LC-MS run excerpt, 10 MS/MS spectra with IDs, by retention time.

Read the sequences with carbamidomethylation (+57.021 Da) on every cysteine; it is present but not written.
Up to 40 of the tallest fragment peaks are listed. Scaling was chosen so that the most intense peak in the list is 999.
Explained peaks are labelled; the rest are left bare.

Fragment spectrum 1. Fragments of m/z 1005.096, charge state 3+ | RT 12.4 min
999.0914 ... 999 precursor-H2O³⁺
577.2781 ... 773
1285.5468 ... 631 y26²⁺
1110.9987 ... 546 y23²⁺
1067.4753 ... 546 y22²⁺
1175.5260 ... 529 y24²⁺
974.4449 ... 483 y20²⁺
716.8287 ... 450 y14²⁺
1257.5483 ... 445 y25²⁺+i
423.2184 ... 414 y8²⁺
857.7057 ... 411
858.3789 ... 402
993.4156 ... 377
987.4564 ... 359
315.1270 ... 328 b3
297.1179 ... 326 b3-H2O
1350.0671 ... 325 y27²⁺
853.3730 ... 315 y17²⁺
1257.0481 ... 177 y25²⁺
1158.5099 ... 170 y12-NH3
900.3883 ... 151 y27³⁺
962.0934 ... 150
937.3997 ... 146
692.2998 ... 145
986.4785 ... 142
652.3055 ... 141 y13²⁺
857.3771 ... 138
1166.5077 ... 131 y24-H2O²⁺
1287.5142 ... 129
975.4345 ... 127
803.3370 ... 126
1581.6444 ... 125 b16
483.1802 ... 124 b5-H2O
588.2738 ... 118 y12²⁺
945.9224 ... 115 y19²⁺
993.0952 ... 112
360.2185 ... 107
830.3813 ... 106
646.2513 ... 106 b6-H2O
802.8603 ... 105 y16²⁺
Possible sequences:
1. EGQEGYESGEGGKTGDEQSGGEGGGSQQRR (prob. 90%)
Intensity explained: 68% | Neutral mass: 3012.266 Da

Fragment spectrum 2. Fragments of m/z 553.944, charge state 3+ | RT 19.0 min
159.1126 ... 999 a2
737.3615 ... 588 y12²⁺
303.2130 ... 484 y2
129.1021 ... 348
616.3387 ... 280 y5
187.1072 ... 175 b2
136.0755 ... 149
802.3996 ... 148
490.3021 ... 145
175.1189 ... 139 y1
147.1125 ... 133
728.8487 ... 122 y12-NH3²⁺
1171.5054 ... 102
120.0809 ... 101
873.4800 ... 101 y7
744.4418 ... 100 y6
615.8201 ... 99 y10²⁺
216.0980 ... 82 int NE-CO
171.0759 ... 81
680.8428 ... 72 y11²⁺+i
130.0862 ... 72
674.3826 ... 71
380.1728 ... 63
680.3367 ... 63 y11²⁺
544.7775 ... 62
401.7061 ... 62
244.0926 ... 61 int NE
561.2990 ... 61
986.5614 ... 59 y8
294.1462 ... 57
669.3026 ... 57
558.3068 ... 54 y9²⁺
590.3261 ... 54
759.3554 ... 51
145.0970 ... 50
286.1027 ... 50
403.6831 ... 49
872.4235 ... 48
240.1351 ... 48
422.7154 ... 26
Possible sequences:
1. SVNEDELEKPTDKR (prob. 99%)
Intensity explained: 62% | Neutral mass: 1658.810 Da

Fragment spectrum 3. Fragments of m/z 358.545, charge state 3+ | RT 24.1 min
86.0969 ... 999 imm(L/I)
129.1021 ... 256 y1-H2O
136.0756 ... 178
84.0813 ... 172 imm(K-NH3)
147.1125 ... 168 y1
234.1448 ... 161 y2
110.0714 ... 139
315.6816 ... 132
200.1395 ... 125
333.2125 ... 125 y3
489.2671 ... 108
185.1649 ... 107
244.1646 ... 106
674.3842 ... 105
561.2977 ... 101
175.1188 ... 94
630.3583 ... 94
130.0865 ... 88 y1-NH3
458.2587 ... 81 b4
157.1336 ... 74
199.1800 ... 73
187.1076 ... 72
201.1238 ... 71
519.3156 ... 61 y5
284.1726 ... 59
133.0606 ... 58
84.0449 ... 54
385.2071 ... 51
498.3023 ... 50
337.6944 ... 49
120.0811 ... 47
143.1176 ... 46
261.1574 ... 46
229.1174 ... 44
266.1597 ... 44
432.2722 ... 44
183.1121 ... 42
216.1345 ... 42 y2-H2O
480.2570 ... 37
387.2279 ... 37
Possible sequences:
1. TKDLPSVVSK (prob. 99%)
Intensity explained: 48% | Neutral mass: 1072.613 Da

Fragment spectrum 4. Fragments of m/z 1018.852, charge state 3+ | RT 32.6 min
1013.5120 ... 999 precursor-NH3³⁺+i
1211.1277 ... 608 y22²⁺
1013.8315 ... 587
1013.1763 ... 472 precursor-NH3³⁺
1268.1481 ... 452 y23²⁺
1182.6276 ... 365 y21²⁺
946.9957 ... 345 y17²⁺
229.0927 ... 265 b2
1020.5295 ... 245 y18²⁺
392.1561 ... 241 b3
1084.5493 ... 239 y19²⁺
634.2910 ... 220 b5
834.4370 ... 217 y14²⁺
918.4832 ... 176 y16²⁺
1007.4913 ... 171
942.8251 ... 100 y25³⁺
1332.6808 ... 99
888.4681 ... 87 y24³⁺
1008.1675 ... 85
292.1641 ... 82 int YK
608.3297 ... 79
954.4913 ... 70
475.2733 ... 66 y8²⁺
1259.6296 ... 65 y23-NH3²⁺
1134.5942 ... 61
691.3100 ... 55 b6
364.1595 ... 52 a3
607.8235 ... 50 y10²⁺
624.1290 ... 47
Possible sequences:
1. NNYKNGPVQFGPAPVQEHQPRPQPQAR (prob. 90%)
Intensity explained: 82% | Neutral mass: 3053.534 Da

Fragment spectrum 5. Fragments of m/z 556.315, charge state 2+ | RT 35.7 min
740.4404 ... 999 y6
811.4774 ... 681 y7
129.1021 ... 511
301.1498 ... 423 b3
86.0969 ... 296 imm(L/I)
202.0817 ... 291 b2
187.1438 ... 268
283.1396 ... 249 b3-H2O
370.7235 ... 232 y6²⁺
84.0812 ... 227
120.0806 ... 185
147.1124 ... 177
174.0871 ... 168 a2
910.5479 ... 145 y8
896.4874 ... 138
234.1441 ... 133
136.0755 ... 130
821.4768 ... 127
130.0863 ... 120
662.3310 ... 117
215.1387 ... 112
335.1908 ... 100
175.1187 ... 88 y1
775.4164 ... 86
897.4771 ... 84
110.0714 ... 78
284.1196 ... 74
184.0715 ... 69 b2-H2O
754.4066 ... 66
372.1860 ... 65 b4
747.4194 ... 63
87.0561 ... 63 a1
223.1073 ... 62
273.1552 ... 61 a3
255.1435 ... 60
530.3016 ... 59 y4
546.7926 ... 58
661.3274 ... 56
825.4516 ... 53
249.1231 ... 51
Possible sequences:
1. NSVAPINQIR (prob. 99%)
Intensity explained: 55% | Neutral mass: 1110.615 Da

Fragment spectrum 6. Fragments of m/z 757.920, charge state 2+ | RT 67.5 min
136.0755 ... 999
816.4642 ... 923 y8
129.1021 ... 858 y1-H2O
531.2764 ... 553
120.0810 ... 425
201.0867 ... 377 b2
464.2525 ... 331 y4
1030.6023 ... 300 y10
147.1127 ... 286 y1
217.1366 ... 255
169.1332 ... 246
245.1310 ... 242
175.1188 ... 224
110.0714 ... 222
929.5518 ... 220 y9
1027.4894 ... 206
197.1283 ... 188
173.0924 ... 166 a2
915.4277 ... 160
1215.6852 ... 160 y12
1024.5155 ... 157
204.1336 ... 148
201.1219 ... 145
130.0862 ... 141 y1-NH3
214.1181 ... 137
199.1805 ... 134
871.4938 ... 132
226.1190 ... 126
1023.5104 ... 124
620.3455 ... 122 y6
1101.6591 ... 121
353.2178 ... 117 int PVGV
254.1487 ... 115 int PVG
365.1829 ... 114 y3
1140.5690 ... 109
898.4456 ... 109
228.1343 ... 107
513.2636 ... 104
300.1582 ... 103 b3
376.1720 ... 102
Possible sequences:
1. EAVNATLPVGVVMSK (prob. 99%)
Intensity explained: 44% | Neutral mass: 1513.825 Da

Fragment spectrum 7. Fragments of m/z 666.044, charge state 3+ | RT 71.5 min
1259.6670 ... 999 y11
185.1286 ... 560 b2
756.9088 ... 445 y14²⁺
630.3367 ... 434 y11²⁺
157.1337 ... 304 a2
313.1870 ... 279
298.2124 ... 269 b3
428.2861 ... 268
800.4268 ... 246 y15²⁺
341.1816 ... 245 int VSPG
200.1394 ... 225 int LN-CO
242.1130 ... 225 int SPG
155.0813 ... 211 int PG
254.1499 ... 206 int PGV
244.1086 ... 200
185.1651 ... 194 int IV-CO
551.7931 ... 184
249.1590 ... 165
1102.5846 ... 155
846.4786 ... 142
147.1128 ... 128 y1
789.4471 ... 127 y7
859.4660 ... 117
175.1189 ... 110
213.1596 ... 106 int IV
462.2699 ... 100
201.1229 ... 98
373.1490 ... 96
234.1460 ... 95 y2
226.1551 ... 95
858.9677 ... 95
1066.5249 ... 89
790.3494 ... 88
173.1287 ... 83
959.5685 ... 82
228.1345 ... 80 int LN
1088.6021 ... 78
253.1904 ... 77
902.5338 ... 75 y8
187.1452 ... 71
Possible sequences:
1. IAIVSPGVPMEIALNKESK (prob. 99%)
Intensity explained: 66% | Neutral mass: 1995.110 Da

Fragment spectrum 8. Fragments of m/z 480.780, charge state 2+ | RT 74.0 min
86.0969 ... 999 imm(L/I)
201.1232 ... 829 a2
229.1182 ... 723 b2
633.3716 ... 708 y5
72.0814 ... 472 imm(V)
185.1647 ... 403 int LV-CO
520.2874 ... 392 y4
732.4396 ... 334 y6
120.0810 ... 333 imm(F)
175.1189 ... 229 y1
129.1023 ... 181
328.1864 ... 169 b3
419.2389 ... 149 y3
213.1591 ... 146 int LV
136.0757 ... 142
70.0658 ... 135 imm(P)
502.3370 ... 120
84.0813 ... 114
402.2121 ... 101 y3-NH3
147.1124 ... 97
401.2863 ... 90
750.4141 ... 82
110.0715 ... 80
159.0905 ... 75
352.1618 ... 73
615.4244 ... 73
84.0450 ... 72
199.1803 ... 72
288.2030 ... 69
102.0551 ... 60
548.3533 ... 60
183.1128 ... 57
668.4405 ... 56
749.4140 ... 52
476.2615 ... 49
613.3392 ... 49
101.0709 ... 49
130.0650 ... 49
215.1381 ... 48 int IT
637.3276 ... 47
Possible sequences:
1. DLVITPFR (prob. 99%)
Intensity explained: 77% | Neutral mass: 959.545 Da

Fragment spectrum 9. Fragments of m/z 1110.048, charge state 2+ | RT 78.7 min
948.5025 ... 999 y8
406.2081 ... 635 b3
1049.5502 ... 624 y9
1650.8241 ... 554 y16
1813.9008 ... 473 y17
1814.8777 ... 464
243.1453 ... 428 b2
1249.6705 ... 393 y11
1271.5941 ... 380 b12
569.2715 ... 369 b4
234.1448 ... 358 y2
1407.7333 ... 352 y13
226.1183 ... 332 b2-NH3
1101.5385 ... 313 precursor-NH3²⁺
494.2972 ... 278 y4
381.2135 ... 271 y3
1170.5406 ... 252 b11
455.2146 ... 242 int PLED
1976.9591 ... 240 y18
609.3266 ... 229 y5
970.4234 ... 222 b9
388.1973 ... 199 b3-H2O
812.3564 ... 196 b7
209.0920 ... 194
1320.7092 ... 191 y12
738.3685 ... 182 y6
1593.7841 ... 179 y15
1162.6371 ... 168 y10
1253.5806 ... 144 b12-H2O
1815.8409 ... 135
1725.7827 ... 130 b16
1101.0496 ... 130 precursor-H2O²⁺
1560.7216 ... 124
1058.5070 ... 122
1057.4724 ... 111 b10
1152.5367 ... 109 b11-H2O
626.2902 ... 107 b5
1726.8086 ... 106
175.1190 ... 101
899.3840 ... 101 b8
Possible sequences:
1. NKYYGGESASITPLEDLFSK (prob. 99%)
Intensity explained: 89% | Neutral mass: 2218.081 Da

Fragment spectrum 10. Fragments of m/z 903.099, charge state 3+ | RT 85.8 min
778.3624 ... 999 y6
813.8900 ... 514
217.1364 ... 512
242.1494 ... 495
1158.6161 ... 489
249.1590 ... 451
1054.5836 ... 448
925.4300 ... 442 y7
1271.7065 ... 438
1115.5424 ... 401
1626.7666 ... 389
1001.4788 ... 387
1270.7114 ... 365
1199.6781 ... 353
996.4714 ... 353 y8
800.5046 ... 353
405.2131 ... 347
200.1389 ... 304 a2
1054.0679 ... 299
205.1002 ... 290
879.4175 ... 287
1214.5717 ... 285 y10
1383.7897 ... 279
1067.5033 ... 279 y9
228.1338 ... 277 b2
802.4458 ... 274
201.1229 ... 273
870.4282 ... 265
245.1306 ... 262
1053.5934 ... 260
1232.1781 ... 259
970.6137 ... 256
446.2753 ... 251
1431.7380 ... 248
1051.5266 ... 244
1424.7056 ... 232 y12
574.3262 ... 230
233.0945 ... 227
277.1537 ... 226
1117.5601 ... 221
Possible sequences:
1. NIGDQPNPTSSATPLFAAFPNMNRF (prob. 90%)
Intensity explained: 23% | Neutral mass: 2706.275 Da

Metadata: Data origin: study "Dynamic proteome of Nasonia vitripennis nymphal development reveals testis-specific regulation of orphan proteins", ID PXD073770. The analysed material came from Nasonia vitripennis. Proteolysis: trypsin. Instrument of acquisition: Q Exactive HF.